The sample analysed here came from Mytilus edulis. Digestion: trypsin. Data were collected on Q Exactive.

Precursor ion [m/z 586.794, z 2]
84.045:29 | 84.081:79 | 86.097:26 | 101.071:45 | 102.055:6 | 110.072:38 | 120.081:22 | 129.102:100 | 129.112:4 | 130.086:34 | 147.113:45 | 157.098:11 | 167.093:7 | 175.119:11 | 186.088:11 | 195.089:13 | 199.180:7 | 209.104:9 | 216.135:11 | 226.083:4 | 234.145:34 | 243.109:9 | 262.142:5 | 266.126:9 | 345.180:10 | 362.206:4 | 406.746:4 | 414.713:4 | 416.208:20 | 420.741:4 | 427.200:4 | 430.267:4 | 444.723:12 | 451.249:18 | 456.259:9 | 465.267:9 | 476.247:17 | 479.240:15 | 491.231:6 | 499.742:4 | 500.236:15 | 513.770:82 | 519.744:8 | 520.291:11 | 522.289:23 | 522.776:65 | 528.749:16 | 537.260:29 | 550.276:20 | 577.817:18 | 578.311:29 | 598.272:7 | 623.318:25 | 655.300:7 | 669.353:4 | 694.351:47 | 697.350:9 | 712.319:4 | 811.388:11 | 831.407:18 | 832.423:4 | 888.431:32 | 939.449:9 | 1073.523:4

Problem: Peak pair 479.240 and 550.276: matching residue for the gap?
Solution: The gap equals 71.036 and corresponds to alanine (A), which has a residue mass of 71.037.

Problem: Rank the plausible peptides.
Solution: VGQGHAFNQSK
Confidence: 99%

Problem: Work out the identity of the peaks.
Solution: a2 at 129.102 | imm(K-NH3) at 84.081 | y6 at 694.351 | imm(Q) at 101.071 | y1 at 147.113 | imm(H) at 110.072 | y2 at 234.145 | y1-NH3 at 130.086 | y8 at 888.431 | y10(2+) at 537.260 | imm(Q-NH3) at 84.045 | y5 at 623.318 | imm(F) at 120.081 | y7(2+) at 416.208 | b6 at 550.276 | y7 at 831.407 | y4 at 476.247 | y10-NH3(2+) at 528.749 | b5 at 479.240 | y9-NH3(2+) at 500.236 | int GH at 195.089 | y8(2+) at 444.723 | b8 at 811.388 | y2-H2O at 216.135 | b2 at 157.098 | int GQ at 186.088 | y3-NH3 at 345.180 | int HA at 209.104 | b7 at 697.350 | int NQ at 243.109 | b9 at 939.449 | int GHA at 266.126 | int GH-CO at 167.093 | y9-H2O(2+) at 499.742 | y3 at 362.206 | a7 at 669.353 | y10 at 1073.523

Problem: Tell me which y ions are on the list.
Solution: y1, y2, y3, y4, y5, y6, y7, y8 and y10.